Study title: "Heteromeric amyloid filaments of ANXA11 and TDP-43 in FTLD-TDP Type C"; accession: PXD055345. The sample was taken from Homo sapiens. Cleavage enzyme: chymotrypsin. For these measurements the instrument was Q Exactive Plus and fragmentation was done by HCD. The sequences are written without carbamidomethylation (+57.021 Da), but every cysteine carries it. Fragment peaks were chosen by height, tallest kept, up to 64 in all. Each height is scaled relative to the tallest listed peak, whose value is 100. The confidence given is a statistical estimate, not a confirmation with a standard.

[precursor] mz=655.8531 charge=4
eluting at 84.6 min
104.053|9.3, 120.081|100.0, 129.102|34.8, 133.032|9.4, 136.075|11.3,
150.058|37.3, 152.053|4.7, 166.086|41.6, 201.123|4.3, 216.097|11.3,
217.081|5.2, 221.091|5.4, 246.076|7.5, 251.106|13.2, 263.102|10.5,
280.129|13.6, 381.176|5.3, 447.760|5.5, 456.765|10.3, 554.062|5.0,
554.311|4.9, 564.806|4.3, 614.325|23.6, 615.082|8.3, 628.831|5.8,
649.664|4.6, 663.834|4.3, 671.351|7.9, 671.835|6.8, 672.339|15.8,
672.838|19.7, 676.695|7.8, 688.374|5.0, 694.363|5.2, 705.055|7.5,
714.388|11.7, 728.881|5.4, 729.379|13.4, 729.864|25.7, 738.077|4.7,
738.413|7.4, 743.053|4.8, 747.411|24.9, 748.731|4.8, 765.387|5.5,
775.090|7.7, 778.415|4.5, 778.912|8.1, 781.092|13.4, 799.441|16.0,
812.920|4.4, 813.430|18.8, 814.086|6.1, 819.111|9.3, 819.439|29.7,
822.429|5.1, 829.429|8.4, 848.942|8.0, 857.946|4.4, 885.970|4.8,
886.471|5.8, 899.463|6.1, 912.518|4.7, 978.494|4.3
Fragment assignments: 166.09: y1, 280.13: y2, 381.18: y3, 614.33: b6, 671.35: b7, 799.44: b8, 912.52: b9, 456.77: b9 2+, 564.81: b11 2+, 628.83: b12 2+, 729.86: b14 2+, 765.39: b15 2+, 829.43: b16 2+, 885.97: b17 2+, 676.70: b19 3+, 714.39: b20 3+, 747.41: b21 3+, 781.09: b22 3+, 819.11: b23 3+, 263.10: y2-NH3, 447.76: b9-H2O 2+, 663.83: b13-NH3 2+, 201.12: int IS, 216.10: int QS, 217.08: int SE, 120.08: F immonium, 886.47: b17 2+ isotope
Rank 1: GTIRADGKISEQSDAKLKEIVTNF
Posterior probability: 0.99
Monoisotopic mass: 2619.3868 Da; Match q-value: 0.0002; Source protein: ATP synthase F(1) complex subunit alpha, mitochondrial (ATP5F1A, P25705); Location: 524-547; Protein's organism: Homo sapiens; Observed mass: 2619.383 Da